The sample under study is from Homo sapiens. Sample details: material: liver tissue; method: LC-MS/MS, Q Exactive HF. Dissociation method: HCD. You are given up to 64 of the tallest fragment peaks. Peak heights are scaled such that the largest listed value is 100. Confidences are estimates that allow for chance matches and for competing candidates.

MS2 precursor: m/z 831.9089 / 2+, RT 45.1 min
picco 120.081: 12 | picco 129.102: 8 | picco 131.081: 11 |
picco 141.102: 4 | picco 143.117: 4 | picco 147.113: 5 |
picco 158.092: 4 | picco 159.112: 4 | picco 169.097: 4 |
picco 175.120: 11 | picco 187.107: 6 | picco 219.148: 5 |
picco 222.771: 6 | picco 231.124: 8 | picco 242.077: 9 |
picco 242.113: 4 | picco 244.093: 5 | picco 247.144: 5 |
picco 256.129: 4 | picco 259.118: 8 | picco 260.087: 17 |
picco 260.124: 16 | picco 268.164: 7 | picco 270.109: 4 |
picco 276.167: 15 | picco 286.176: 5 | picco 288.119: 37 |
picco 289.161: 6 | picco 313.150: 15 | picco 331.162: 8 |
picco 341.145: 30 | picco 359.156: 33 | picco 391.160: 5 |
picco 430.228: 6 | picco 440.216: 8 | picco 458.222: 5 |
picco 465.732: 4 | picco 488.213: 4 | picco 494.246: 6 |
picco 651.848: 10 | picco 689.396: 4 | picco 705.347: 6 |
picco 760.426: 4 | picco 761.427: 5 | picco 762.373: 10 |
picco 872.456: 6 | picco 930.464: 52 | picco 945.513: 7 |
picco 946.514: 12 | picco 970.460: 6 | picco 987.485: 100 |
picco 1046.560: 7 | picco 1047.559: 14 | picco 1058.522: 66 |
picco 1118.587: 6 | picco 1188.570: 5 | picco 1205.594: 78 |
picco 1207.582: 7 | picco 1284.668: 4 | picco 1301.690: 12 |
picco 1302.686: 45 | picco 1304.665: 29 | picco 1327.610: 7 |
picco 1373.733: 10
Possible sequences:
1) GDSVVFAGPAGNSVETR (0.99)
Mods: none
Calculated monoisotopic mass: 1661.8009 Da
Bonds covered: 10 of 16
Residues whose order the peaks leave open: G1-S3, P9-A10, N12-E15
Peak annotations: y1 (175.120), y2 (276.167), y6 (705.347), y7 (762.373), y9 (930.464), y9(2+) (465.732), y10 (987.485), y10(2+) (494.246), y11 (1058.522), y12 (1205.594), y13 (1304.665), b3 (260.087), b4 (359.156), b5 (458.222), y1-NH3 (158.092), y10-NH3 (970.460), y12-NH3 (1188.570), b3-H2O (242.077), b4-H2O (341.145), b5-H2O (440.216), a4 (331.162), a5 (430.228), int. PA-CO (141.102), int. SV-CO (159.112), int. PA (169.097), int. SV (187.107), int. VF-CO (219.148), int. VF (247.144), int. SVV-H2O (268.164), int. SVV (286.176), F immonium (120.081)